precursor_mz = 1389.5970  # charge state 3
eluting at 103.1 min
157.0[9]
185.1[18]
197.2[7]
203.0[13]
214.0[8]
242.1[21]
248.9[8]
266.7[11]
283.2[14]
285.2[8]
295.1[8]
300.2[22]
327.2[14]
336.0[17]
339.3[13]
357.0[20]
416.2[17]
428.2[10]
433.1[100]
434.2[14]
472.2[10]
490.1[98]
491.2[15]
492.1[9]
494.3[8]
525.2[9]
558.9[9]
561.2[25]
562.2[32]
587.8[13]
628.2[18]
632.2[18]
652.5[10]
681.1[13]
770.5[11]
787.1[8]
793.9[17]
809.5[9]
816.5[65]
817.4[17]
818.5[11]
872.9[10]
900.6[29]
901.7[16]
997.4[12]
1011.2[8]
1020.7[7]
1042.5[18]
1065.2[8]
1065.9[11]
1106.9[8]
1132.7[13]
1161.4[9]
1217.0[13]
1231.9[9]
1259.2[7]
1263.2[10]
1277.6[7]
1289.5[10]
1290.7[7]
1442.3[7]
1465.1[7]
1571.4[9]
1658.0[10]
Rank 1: AMGRPDSANPYEAGSQESLDWLEGFTADEPEPSAAGPSDD 90%
Mods: none; Molecular formula: C176H256N46O70S; Precursor mass error: +2.0 ppm; Explained intensity: 49%; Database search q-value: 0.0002; Source protein: Uncharacterized protein (KEC54_25740, A0A2N9AJB1); Protein's organism: Methylorubrum extorquens
Explained peaks: y_4 433.1, y_5 490.1, y_9 or b_16++ 816.5, y_6 561.2, b_3-H2O 242.1, y_7 632.2, y_11 1042.5, b_6 628.2, b_2-H2O 185.1, y_3 336.0, b_4 416.2, y_5 M+1 491.2, y_4 M+1 434.2, b_2 203.0, b_10 997.4, b_12 1289.5, y_5-H2O 472.2, y_24-H2O++ 1259.2, b_12 M+1 1290.7

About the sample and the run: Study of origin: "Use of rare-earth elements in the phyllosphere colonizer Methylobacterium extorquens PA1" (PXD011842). The sample is from Methylorubrum extorquens PA1. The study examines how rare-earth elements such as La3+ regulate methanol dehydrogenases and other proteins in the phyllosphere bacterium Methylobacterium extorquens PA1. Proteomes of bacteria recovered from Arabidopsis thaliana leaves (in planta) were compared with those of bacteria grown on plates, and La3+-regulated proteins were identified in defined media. Recorded for this sample: strain: PA1; material: bacterial cells. Protease: trypsin. Fragmentation: HCD; instrument: Orbitrap Fusion. Fragment tolerance: 0.5 m/z.